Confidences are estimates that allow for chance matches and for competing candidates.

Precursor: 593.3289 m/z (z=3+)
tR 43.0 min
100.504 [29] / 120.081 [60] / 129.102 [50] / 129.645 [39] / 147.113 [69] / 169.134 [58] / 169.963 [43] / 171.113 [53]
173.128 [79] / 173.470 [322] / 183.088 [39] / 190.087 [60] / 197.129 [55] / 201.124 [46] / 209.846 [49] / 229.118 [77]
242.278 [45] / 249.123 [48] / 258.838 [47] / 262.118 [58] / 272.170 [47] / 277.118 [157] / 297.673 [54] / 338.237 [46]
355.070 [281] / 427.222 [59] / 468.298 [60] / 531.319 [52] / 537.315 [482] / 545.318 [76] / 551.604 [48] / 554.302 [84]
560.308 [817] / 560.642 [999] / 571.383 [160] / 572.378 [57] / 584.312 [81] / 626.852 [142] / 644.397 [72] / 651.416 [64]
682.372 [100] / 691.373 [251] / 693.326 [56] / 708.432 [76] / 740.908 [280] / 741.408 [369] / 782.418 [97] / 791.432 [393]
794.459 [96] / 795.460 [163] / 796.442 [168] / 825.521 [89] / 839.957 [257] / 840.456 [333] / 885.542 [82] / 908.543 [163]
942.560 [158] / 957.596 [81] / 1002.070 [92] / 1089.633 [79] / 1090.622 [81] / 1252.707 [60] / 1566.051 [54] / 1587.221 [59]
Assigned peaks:
| m/z | ion |
|---|---|
| 147.11 | y1 |
| 571.38 | y5 |
| 885.54 | y8 |
| 942.56 | y9 |
| 1089.63 | y10 |
| 545.32 | y10++ |
| 1252.71 | y11 |
| 626.85 | y11++ |
| 691.37 | y12++ |
| 740.91 | y13++ |
| 791.43 | y14++ |
| 839.96 | y15++ |
| 560.31 | y15+++ |
| 197.13 | b2 |
| 129.10 | y1-H2O |
| 682.37 | y12-H2O++ |
| 169.13 | a2 |
| 262.12 | int FGG |
| 427.22 | int PTVE |
| 120.08 | immonium F |
| 560.64 | y15+++ iso1 |
| 741.41 | y13++ iso1 |
| 840.46 | y15++ iso1 |
Candidate: VPTVEYFGGEKPLTLK (confidence 99%)
Mods: none
Elemental formula: C84H132N18O24
Explained intensity: 56%
Cleavages seen: 10 of 15
Protein match: Fatty acid synthase subunit beta (fas1, B6K5Y1)
Residues: 1026-1041
Species: Schizosaccharomyces japonicus
Order not shown by the fragments: G9-K11, P12-L15

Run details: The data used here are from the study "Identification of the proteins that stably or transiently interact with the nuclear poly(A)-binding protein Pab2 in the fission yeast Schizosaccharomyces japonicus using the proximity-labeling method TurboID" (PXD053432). Biological source: Schizosaccharomyces japonicus. Sample conditions: material: vegetative cells; genotype: Pab2-TurboID fusion; treatment: bait: Pab2-TurboID proximity labeling; extract: streptavidin enrichment of biotinylated proteins. The protease used was trypsin. Run on Orbitrap Fusion, fragmented with HCD.